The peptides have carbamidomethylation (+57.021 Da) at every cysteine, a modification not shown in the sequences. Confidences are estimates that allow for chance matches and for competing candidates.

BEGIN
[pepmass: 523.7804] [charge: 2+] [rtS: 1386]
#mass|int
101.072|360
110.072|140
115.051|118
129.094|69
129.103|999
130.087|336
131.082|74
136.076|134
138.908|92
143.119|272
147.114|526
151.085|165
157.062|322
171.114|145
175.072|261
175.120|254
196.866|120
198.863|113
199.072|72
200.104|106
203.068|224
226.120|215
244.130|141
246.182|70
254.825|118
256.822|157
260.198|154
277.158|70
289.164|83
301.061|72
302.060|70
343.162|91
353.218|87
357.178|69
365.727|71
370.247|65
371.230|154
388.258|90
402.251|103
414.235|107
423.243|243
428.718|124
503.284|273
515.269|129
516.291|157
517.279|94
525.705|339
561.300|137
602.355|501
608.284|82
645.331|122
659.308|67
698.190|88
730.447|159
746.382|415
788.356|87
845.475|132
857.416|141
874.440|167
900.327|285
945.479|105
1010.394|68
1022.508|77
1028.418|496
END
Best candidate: SDNKVDQLK
Confidence: very strong
Mods: none
Elemental formula: C43H75N13O17
Explained intensity: 41%
Bond coverage: 7 of 8
Measured neutral mass: 1045.546 Da
Stretches of unproven order: S1-D2
Peaks accounted for: y1 = 147.11, y2 = 260.20, y3 = 388.26, y4 = 503.28, y5 = 602.36, y6 = 730.45, y6++ = 365.73, b2 = 203.07, b6 = 659.31, y1-H2O = 129.10, y1-NH3 = 130.09, y3-H2O = 370.25, y3-NH3 = 371.23, y7-NH3++ = 414.24, a2 = 175.07, precursor-NH3++ = 515.27, internal-VDQ = 343.16, internal-DQL = 357.18, Imm-Q = 101.07
Looks chimeric with: VAQTENLNR/2 at m/z 522.78, with b2 = 171.11, y1 = 175.12, y2 = 289.16, y3 = 402.25, y4 = 516.29, y5 = 645.33, y6 = 746.38, y7 = 874.44, y8 = 945.48

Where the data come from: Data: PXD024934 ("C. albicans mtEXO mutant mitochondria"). Organism(s): Candida albicans. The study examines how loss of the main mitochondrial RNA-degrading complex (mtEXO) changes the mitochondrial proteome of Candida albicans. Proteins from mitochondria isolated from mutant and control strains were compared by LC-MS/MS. Recorded for this sample: material: isolated mitochondria; extract: FASP trypsin digest. The digesting enzyme was trypsin. Acquisition details: instrument LTQ Orbitrap Elite, fragmentation HCD.